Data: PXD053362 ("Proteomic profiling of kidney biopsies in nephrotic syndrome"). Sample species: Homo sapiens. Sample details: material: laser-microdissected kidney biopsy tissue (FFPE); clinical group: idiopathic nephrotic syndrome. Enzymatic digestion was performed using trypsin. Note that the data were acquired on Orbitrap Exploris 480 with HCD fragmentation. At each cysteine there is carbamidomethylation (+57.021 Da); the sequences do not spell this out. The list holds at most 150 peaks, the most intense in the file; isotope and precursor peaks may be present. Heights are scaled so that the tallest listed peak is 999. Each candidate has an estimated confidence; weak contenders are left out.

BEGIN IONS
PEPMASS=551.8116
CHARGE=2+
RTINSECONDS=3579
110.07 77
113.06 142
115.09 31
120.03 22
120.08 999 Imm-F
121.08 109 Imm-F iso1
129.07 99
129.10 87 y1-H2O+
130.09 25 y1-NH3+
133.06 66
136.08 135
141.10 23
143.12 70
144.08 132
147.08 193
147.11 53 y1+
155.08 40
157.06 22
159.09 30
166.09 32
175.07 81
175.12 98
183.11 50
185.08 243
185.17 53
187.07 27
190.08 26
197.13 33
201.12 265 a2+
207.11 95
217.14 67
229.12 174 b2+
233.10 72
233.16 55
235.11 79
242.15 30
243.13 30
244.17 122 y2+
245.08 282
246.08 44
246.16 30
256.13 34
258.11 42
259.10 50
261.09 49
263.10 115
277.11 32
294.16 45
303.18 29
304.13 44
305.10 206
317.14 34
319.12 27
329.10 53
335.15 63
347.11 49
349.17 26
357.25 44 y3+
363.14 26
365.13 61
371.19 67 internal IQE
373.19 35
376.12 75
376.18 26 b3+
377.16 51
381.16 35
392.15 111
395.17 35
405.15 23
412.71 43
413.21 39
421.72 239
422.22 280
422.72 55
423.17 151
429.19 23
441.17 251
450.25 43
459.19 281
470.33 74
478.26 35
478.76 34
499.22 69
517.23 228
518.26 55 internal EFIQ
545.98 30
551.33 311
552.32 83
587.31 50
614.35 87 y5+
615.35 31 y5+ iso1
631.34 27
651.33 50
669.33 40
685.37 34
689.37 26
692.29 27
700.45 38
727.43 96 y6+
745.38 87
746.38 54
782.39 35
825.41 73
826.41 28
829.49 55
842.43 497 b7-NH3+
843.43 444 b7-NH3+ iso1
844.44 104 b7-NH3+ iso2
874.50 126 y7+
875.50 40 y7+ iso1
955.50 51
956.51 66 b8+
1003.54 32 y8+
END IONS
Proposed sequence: VEFIQELPK (prob. 99%)
Modifications: none; Precursor error: +1.5 ppm; Bond coverage: 7 of 8; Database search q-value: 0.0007; Protein's organism: Homo sapiens; Precursor neutral mass: 1101.609 Da; Residues whose order the peaks leave open: Q5-E6